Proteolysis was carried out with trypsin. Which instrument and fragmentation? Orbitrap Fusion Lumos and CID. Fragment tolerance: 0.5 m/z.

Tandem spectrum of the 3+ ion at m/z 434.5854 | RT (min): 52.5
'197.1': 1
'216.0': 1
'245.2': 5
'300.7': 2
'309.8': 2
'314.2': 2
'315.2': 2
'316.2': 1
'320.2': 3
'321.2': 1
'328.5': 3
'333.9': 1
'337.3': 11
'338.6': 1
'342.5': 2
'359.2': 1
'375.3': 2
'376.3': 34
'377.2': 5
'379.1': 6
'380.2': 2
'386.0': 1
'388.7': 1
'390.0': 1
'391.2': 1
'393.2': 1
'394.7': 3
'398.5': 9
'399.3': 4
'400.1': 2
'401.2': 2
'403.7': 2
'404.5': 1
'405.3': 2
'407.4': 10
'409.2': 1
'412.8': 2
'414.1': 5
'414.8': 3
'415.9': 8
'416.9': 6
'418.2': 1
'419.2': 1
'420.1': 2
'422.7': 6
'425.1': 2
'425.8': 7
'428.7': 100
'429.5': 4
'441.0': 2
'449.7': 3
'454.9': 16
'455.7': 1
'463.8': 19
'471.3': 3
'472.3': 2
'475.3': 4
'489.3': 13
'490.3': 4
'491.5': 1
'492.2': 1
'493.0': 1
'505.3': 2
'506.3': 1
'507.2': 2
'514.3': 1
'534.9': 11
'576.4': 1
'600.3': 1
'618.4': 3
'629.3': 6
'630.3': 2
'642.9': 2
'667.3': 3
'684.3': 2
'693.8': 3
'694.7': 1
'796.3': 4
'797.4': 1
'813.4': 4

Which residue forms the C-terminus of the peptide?
Residue: lysine (K).

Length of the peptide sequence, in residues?
The peptide is 9 residues long.

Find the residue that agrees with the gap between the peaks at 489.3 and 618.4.
For a gap of 129.1, the match is glutamate (E), with residue mass 129.0.

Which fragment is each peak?
y1 +K[+229.1629]: 376.3
y2 +I: 489.3
y3 +E: 618.4
b6: 684.3
b7 +E: 813.4
b7++: 407.4
b8++ +I: 463.8
y2-H2O: 471.3
b8-H2O++: 454.9
y7-H2O+++ or y7-NH3+++: 337.3
parent-H2O+++: 428.7
y1 isotope: 377.2
y2 isotope: 490.3

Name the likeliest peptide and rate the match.
- QFHTGIEIK[+229.1629] [90%]

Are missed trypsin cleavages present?
No.